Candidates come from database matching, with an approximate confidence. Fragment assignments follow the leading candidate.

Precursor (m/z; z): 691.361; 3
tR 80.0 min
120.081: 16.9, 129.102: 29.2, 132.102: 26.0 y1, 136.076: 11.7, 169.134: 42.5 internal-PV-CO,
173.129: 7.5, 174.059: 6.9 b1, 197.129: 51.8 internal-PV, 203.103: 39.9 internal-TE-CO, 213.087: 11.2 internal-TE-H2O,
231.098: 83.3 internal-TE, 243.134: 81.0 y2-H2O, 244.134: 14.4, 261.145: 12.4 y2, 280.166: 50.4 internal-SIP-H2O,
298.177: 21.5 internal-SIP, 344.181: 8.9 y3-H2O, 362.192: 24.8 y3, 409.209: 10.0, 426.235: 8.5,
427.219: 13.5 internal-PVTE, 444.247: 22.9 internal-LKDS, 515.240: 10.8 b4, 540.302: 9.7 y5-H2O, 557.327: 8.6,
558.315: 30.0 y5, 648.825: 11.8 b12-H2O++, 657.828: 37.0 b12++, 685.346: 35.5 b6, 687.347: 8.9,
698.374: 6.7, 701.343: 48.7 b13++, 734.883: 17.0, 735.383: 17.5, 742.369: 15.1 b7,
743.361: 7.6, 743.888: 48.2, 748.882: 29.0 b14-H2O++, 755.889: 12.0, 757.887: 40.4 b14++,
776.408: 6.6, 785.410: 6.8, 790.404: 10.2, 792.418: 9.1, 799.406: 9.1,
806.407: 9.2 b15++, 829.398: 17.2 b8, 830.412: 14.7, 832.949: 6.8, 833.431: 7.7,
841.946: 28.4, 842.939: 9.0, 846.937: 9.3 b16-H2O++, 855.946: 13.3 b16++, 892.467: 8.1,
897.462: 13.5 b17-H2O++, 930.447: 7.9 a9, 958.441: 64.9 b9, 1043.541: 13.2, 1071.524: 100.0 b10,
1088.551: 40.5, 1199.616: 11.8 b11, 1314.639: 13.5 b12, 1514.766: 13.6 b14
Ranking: {"(ac)-MNARGLGSELKDSIPVTEL": "almost certain"}
Calculated monoisotopic mass: 2071.0620 Da | Share of listed intensity explained: 72% | Cleavages seen: 15 of 18 | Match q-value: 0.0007 | From protein: Proteasome maturation protein (POMP, Q9Y244) | Residues: 1-19 | Species: Homo sapiens | Neutral mass: 2071.061 Da

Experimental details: Species in the dataset: Escherichia coli and Homo sapiens. Recorded for this sample: strain: A549; material: cells. Protease: none. Spectra from Orbitrap Exploris 480, fragmentation method HCD.